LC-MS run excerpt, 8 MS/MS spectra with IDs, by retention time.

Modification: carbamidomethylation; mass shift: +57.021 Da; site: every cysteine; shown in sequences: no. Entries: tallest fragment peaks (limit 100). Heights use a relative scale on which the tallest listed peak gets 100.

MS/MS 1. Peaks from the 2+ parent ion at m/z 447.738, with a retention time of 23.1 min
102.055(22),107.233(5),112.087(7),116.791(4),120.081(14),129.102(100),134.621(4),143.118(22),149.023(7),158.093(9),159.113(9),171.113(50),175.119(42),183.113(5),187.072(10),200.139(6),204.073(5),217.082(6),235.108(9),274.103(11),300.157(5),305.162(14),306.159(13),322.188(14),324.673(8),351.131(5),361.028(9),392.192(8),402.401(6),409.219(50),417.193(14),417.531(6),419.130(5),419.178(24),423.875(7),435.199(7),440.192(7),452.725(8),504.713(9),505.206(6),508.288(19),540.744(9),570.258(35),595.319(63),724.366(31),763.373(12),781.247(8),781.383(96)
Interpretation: LGESVSFR
How sure: 99%
Lower-ranked matches: none in contention
Peak assignments: {"Imm-E": 102.055, "Imm-R-NH3": 112.087, "Imm-F": 120.081, "a(2)": 143.118, "y(1)-NH3": 158.093, "b(2)": 171.113, "y(1)": 175.119, "int GE": 187.072, "int ES": 217.082, "int SF": 235.108, "int GES": 274.103, "b(3)": 300.157, "y(2)-NH3": 305.162, "y(2)": 322.188, "y(3)-NH3": 392.192, "y(3)": 409.219, "y(4)": 508.288, "y(5)": 595.319, "y(6)": 724.366, "y(7)-H2O": 763.373, "y(7)": 781.383}

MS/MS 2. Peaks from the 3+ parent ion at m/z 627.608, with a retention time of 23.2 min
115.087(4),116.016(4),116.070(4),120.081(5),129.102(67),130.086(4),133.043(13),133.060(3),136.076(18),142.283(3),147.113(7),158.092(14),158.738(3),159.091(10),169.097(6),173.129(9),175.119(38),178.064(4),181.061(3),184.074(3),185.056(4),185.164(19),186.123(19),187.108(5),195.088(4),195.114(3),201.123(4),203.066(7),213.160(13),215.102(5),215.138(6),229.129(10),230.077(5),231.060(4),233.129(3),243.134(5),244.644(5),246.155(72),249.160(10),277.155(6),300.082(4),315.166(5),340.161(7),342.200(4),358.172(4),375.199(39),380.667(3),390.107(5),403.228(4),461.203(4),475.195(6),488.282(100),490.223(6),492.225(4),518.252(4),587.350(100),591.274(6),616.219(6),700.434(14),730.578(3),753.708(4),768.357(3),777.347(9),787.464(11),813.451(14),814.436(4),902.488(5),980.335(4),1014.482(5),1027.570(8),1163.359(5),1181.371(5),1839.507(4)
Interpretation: GKECCNDDDSLVLEAR
How sure: 99%
Lower-ranked matches: none in contention
Peak assignments: {"Imm-C(cam)": 133.043, "y(1)-NH3": 158.092, "b(2)-NH3": 169.097, "int SL-CO": 173.129, "y(1)": 175.119, "int DS-H2O": 185.056, "int LV-CO": 185.164, "b(2)": 186.123, "int SL": 201.123, "int DS": 203.066, "int LV": 213.160, "int LE-CO": 215.138, "y(2)-NH3": 229.129, "int ND": 230.077, "int DD": 231.060, "int LE": 243.134, "y(4)^2": 244.644, "y(2)": 246.155, "b(3)": 315.166, "int VLE": 342.200, "y(3)-NH3": 358.172, "y(3)": 375.199, "int CND": 390.107, "b(4)": 475.195, "y(4)": 488.282, "y(5)": 587.350, "y(6)": 700.434, "y(7)": 787.464, "y(8)": 902.488, "b(10)": 1181.371}

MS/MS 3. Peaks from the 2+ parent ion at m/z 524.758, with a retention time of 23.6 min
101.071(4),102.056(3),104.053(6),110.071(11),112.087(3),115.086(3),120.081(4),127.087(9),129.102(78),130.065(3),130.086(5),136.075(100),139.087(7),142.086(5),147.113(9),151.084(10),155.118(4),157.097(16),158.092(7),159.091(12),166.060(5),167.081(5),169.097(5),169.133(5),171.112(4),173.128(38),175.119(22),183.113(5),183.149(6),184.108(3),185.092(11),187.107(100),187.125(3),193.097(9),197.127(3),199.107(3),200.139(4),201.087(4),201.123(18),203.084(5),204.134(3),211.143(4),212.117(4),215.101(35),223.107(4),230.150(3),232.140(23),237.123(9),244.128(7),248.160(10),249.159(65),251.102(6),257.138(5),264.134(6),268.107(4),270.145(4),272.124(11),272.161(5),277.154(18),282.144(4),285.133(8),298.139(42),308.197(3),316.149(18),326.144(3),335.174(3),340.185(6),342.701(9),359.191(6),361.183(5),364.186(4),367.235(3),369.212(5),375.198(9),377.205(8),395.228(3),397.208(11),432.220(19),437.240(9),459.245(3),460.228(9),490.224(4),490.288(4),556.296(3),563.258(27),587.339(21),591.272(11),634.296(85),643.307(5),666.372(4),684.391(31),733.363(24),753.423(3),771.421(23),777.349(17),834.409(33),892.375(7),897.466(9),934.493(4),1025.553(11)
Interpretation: DVTVAMAEGR
How sure: 99%
Lower-ranked matches: none in contention
Peak assignments: {"Imm-E": 102.056, "Imm-M": 104.053, "Imm-R-NH3": 112.087, "y(1)-NH3": 158.092, "y(1)": 175.119, "a(2)": 187.107, "b(2)": 215.101, "y(2)": 232.140, "int TVA": 272.161, "b(3)-H2O": 298.139, "b(3)": 316.149, "y(3)": 361.183, "b(4)-H2O": 397.208, "y(4)": 432.220, "y(5)": 563.258, "y(6)": 634.296, "y(7)": 733.363, "y(8)": 834.409}
Another precursor seems to contribute: LYSPPIETK, charge 2, m/z 524.29; its peaks: y(1) 147.113, y(2) 248.160, b(2) 277.154, b(3) 364.186, y(3) 377.205, y(4) 490.288, y(5) 587.339, y(6) 684.391, y(7) 771.421

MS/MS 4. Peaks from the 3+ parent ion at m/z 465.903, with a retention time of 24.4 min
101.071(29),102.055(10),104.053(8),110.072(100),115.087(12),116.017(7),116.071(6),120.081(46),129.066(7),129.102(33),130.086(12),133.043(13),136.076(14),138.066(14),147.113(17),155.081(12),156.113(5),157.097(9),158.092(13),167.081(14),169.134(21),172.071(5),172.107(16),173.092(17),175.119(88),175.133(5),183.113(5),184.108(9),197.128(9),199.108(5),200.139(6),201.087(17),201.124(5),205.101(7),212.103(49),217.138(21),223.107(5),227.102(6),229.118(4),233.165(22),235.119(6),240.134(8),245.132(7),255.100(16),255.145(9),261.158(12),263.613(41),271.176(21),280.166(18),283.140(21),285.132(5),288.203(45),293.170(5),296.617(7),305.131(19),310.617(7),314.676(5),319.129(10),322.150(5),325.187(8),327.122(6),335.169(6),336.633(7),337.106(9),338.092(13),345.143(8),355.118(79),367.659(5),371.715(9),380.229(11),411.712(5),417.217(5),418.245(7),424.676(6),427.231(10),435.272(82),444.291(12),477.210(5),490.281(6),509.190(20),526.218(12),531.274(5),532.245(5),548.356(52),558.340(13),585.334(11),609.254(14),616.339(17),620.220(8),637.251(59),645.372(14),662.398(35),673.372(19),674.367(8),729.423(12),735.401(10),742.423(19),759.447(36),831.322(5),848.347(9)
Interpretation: CGHPGQPNIFIR
How sure: 99%
Lower-ranked matches: none in contention
Peak assignments: {"Imm-Q": 101.071, "Imm-H": 110.072, "Imm-F": 120.081, "a(1)": 133.043, "int PG": 155.081, "y(1)-NH3": 158.092, "y(1)": 175.119, "int PN-CO": 184.108, "int PN": 212.103, "int IF-CO": 233.165, "int HP": 235.119, "b(5)^2": 255.100, "int IF": 261.158, "y(2)-NH3": 271.176, "int PGQ": 283.140, "y(2)": 288.203, "b(6)-NH3^2": 310.617, "b(6)^2": 319.129, "int PNI": 325.187, "a(3)": 327.122, "b(3)-H2O": 337.106, "b(3)": 355.118, "b(7)^2": 367.659, "y(6)-NH3^2": 371.715, "y(6)^2": 380.229, "y(3)-NH3": 418.245, "b(8)^2": 424.676, "y(3)": 435.272, "b(5)": 509.190, "y(4)": 548.356, "a(6)": 609.254, "b(6)-NH3": 620.220, "b(6)": 637.251, "y(5)-NH3": 645.372, "y(5)": 662.398, "y(6)-NH3": 742.423, "y(6)": 759.447, "b(8)-NH3": 831.322, "b(8)": 848.347}

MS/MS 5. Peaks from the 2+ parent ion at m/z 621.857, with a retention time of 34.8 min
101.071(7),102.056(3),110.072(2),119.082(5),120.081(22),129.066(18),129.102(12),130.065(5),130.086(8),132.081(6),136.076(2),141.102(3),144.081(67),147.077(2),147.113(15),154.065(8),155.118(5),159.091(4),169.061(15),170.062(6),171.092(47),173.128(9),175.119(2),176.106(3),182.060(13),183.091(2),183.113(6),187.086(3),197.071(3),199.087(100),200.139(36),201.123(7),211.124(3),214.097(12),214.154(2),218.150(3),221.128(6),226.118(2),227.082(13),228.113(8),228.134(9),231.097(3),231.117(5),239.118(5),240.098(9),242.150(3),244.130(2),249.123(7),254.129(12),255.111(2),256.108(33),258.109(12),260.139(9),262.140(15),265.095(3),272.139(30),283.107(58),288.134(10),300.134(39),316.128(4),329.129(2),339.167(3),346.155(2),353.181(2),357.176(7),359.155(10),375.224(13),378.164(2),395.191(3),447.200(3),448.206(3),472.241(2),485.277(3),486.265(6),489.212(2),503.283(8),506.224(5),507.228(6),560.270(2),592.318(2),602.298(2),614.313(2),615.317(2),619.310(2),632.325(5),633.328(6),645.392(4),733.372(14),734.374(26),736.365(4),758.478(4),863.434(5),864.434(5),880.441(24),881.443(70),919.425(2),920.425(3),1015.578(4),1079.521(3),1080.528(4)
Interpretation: NIEQISLNIAK
How sure: 90%
Lower-ranked matches: none in contention
Peak assignments: {"Imm-Q": 101.071, "Imm-E": 102.056, "y(1)-H2O": 129.102, "y(1)-NH3": 130.086, "y(1)": 147.113, "a(2)": 200.139, "y(2)-NH3": 201.123, "y(2)": 218.150, "b(2)": 228.134, "b(3)-H2O": 339.167, "b(3)": 357.176, "y(6)": 645.392, "y(7)": 758.478, "y(9)": 1015.578}

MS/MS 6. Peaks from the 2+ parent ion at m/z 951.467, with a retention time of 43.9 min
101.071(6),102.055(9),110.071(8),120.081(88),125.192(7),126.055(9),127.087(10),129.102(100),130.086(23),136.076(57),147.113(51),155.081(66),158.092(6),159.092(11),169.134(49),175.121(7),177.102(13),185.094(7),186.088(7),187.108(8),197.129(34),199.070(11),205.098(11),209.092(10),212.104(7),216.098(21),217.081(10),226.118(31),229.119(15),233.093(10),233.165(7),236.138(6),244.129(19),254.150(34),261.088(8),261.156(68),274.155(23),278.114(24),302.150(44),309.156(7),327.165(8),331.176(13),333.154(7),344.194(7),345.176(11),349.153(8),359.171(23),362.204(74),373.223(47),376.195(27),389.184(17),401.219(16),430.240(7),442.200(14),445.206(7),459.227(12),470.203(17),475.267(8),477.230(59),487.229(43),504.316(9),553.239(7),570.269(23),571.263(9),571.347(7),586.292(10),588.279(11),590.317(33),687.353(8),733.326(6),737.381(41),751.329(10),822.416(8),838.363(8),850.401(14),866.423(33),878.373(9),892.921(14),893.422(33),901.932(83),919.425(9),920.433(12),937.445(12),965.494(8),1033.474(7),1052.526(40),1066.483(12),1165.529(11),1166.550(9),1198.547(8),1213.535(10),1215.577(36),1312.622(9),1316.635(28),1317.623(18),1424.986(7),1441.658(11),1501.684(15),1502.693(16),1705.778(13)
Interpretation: VPGFGQTYSVEFLDTNK
How sure: 99%
Lower-ranked matches: none in contention
Peak assignments: {"Imm-Q": 101.071, "Imm-E": 102.055, "Imm-F": 120.081, "int PG-CO": 127.087, "y(1)-H2O": 129.102, "y(1)-NH3": 130.086, "Imm-Y": 136.076, "y(1)": 147.113, "int PG": 155.081, "int GQ-CO": 158.092, "a(2)": 169.134, "int GF-CO": 177.102, "int GQ": 186.088, "int SV": 187.108, "b(2)": 197.129, "int DT-H2O": 199.070, "int GF": 205.098, "int TN": 216.098, "int DT": 217.081, "int VE": 229.119, "b(3)-H2O": 236.138, "y(2)-NH3": 244.129, "b(3)": 254.150, "y(2)": 261.156, "int PGF": 302.150, "int FGQ": 333.154, "y(3)-H2O": 344.194, "y(3)-NH3": 345.176, "int PGFG": 359.171, "y(3)": 362.204, "a(4)": 373.223, "b(4)": 401.219, "y(4)": 477.230, "int PGFGQ": 487.229, "b(6)": 586.292, "int PGFGQT": 588.279, "y(5)": 590.317, "b(7)": 687.353, "y(6)": 737.381, "a(8)": 822.416, "b(8)": 850.401, "y(7)": 866.423, "y(16)-H2O^2": 892.921, "y(16)-NH3^2": 893.422, "y(16)^2": 901.932, "b(9)-H2O": 919.425, "b(9)": 937.445, "y(8)": 965.494, "y(9)": 1052.526, "y(10)": 1215.577, "b(12)": 1312.622, "y(11)": 1316.635}

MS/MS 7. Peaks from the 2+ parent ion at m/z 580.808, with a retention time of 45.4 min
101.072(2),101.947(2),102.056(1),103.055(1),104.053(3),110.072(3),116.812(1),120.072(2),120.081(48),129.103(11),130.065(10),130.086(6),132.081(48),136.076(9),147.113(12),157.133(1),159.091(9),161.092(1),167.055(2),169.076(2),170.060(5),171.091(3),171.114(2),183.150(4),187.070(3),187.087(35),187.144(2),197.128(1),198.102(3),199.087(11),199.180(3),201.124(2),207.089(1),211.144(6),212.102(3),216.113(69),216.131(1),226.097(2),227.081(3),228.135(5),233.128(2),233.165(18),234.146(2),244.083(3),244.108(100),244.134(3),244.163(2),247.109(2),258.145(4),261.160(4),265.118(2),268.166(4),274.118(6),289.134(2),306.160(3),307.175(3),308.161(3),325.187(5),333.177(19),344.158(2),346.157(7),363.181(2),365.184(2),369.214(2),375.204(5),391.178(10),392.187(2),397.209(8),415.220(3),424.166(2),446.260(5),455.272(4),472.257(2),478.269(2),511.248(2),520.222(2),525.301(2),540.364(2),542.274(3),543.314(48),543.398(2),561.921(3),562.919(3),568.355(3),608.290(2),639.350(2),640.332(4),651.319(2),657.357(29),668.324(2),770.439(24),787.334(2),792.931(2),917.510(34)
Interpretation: GWFINPLGEK
How sure: 99%
Lower-ranked matches: none in contention
Peak assignments: {"Imm-E": 102.056, "Imm-F": 120.081, "y(1)-H2O": 129.103, "y(1)-NH3": 130.086, "y(1)": 147.113, "Imm-W": 159.091, "int LG": 171.114, "int PL-CO": 183.150, "int GE": 187.070, "int PL": 211.144, "int NP": 212.102, "a(2)": 216.113, "b(2)-H2O": 226.097, "int IN": 228.135, "int FI-CO": 233.165, "b(2)": 244.108, "y(2)-H2O": 258.145, "int FI": 261.160, "int PLG": 268.166, "int INP": 325.187, "y(3)": 333.177, "a(3)": 363.181, "int FIN": 375.204, "b(3)": 391.178, "int PLGE": 397.209, "y(4)": 446.260, "int FINP": 472.257, "y(5)-H2O": 525.301, "y(5)": 543.314, "y(6)-H2O": 639.350, "y(6)-NH3": 640.332, "y(6)": 657.357, "y(7)": 770.439, "y(8)": 917.510}

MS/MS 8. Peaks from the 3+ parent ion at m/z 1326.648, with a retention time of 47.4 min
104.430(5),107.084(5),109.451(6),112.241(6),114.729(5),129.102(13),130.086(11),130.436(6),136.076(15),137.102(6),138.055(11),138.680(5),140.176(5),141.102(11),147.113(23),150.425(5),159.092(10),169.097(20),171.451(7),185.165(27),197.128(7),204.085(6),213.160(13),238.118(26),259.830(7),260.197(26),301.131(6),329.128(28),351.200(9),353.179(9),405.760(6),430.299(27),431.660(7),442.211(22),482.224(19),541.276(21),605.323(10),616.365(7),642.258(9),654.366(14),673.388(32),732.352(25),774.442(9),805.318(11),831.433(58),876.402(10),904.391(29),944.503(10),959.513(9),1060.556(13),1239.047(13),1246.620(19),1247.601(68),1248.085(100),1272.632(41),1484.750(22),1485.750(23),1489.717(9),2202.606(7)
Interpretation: VLPACLPEKDYVVPPGTECYVTGWGETQGTGGEGLLK
How sure: 90%
Lower-ranked matches: none in contention
Peak assignments: {"y(1)-H2O": 129.102, "y(1)-NH3": 130.086, "Imm-Y": 136.076, "int PA-CO": 141.102, "y(1)": 147.113, "Imm-W": 159.092, "int PA": 169.097, "a(2)": 185.165, "int VP": 197.128, "b(2)": 213.160, "y(2)": 260.197, "int GWG": 301.131, "int PAC": 329.128, "int VPPG": 351.200, "int PPGT": 353.179, "y(4)": 430.299, "int LPAC": 442.211, "int PPGTE": 482.224, "b(5)": 541.276, "y(6)": 616.365, "int PPGTEC": 642.258, "b(6)": 654.366, "y(7)": 673.388, "int PEKDYV": 732.352, "y(8)": 774.442, "b(15)-NH3^2": 831.433, "y(10)": 959.513, "y(11)": 1060.556, "y(24)-NH3^2": 1239.047, "y(13)": 1246.620, "y(24)^2": 1247.601, "y(15)": 1489.717}

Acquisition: In terms of species, the sample is from Salmo salar. Sample conditions: material: blood serum. Peptides were generated by digestion with trypsin. For these measurements the instrument was Q Exactive and fragmentation was done by HCD.